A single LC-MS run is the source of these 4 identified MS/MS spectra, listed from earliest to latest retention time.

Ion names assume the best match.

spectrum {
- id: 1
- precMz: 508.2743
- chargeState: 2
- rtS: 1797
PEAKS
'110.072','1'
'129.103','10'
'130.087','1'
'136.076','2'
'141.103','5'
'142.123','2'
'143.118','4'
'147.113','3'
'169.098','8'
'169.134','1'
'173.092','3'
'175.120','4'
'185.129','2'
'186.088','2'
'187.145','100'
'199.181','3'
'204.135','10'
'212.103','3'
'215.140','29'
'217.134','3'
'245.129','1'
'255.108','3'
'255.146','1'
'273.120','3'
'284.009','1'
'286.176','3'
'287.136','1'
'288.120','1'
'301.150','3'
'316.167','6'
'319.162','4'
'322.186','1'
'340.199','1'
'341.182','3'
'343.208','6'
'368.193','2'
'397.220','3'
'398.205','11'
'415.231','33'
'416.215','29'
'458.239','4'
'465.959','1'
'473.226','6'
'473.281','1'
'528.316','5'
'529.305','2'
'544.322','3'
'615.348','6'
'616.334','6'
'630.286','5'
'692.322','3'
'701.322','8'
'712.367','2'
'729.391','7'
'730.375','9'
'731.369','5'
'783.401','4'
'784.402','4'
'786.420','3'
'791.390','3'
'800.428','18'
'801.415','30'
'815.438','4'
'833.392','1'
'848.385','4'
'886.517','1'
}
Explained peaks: {"147.113": "y1+ +K", "204.135": "y2+ +G", "415.231": "y4+ +PN", "528.316": "y5+ +L", "615.348": "y6+ +S", "730.375": "y7+ +N(deam)", "801.415": "y8+ +A", "215.140": "b2+ +TL", "286.176": "b3+ +A", "129.103": "y1-H2O+", "130.087": "y1-NH3+", "301.150": "y3-NH3+", "397.220": "y4-H2O+", "398.205": "y4-NH3+", "712.367": "y7-H2O+", "783.401": "y8-H2O+", "187.145": "a2+", "185.129": "int(LA)", "212.103": "int(PN)"}
Proposed sequence: TLAN(deam)SLPNGK, high or TLANSLPN(deam)GK, very low
The fragments leave the site open.
Modified residues: deamidation on N4
Mass error: -0.5 ppm
Backbone bonds with an ion: 7 of 9
Species: Homo sapiens
Order not shown by the fragments: T1-L2, P7-N8

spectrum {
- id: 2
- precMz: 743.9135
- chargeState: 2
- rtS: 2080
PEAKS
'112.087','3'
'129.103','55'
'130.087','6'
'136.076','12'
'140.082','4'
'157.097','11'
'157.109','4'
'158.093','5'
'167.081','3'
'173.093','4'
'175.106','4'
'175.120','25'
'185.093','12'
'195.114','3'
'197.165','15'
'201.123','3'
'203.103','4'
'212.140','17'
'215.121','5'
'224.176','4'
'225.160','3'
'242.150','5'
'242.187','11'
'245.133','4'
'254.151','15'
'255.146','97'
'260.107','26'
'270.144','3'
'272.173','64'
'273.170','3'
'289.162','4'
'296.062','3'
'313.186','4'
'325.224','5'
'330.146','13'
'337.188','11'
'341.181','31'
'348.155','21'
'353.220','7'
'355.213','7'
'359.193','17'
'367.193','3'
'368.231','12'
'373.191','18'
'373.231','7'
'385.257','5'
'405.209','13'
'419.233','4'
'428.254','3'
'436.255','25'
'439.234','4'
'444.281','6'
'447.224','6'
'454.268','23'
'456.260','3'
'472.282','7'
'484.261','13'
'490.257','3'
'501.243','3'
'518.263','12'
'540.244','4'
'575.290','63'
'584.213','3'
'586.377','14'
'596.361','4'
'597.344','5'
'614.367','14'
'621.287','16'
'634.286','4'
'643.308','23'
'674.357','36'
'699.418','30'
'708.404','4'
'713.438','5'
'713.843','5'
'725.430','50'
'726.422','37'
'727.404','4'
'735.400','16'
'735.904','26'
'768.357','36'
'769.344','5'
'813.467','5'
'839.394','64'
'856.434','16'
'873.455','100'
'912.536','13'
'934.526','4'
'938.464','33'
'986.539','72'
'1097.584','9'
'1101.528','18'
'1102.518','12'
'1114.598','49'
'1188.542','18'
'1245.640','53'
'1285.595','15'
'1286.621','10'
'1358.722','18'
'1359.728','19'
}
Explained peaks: {"175.120": "y1+ +R", "289.162": "y2+ +N", "518.263": "y4+ +TQ", "575.290": "y5+ +G", "674.357": "y6+ +V", "873.455": "y8+ +QA", "986.539": "y9+ +I", "1114.598": "y10+ +Q", "1245.640": "y11+ +M", "1358.722": "y12+ +L", "242.187": "b2+ +KL", "373.231": "b3+ +M", "614.367": "b5+ +QI", "813.467": "b7+ +QA", "912.536": "b8+ +V", "157.109": "y1-H2O+", "158.093": "y1-NH3+", "501.243": "y4-NH3+", "856.434": "y8-NH3+", "224.176": "b2-H2O+", "225.160": "b2-NH3+", "355.213": "b3-H2O+", "484.261": "b4-NH3+", "596.361": "b5-H2O+", "597.344": "b5-NH3+", "586.377": "a5+", "735.400": "prec-NH3++", "313.186": "int(IQA)", "373.191": "int(LMQ)", "112.087": "imm. R-NH3", "735.904": "prec-NH3++ iso1", "1359.728": "y12+ iso1"}
Proposed sequence: KLMQIQAVGTQNR, very high
Modified residues: none
Mass error: +2.6 ppm
Backbone bonds with an ion: 10 of 12
Species: Homo sapiens
Order not shown by the fragments: Q6-A7, T10-Q11

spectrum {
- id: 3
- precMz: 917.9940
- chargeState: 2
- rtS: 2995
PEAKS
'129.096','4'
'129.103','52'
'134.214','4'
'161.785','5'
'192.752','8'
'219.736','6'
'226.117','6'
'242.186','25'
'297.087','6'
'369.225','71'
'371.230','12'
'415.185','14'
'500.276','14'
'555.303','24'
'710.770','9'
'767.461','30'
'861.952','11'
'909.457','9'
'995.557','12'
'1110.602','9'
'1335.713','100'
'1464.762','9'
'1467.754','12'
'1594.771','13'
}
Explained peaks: {"369.225": "y3+ +PPR", "555.303": "y4+ +W", "767.461": "y6+ +LV", "995.557": "y8+ +LD", "1110.602": "y9+ +D", "1335.713": "y11+ +PQ", "1464.762": "y12+ +E", "242.186": "b2+ +LK", "371.230": "b3+ +E", "500.276": "b4+ +E"}
Proposed sequence: LKEEPQDLDLVWPPR, very high
Modified residues: none
Mass error: +6.0 ppm
Backbone bonds with an ion: 8 of 14
Species: Homo sapiens
Order not shown by the fragments: L1-K2, P5-Q6, L8-D9, L10-V11, P13-R15

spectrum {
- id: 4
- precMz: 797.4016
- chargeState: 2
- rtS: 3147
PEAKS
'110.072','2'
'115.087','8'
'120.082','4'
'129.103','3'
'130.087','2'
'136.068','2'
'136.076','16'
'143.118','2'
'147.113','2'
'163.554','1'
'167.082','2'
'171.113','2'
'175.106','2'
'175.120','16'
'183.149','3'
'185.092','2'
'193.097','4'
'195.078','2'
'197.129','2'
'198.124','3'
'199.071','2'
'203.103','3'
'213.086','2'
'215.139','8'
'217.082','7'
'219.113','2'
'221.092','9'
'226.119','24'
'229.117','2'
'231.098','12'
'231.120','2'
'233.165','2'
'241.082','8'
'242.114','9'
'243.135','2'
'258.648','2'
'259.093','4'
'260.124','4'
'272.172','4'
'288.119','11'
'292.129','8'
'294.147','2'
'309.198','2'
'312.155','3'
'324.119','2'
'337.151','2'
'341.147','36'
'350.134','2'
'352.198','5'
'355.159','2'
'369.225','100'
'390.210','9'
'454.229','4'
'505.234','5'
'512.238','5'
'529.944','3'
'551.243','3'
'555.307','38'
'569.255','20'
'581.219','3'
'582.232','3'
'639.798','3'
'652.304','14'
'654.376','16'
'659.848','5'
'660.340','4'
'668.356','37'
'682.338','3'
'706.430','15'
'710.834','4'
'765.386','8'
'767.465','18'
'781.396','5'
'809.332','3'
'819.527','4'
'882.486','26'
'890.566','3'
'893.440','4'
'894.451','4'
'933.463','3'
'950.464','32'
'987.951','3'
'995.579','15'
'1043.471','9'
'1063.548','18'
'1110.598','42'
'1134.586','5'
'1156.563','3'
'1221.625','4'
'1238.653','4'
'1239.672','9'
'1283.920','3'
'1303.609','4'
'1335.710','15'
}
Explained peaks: {"175.120": "y1+ +R", "272.172": "y2+ +P", "369.225": "y3+ +P", "555.307": "y4+ +W", "654.376": "y5+ +V", "767.465": "y6+ +L", "882.486": "y7+ +D", "995.579": "y8+ +L", "1110.598": "y9+ +D", "1238.653": "y10+ +Q", "1335.710": "y11+ +P", "668.356": "y11++", "259.093": "b2+ +EE", "352.198": "y3-NH3+", "1221.625": "y10-NH3+", "659.848": "y11-NH3++", "241.082": "b2-H2O+", "581.219": "b5-H2O+", "809.332": "b7-H2O+", "231.098": "a2+", "198.124": "int(PQ-CO)", "226.119": "int(PQ)", "229.117": "int(DL)", "341.147": "int(PQD)", "454.229": "int(PQDL)", "569.255": "int(PQDLD)"}
Proposed sequence: EEPQDLDLVWPPR, very high
Modified residues: none
Mass error: +3.2 ppm
Backbone bonds with an ion: 11 of 12
Species: Homo sapiens
Order not shown by the fragments: none

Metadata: This one is from Homo sapiens. Proteins were proteolysed with trypsin. Fragmentation: HCD.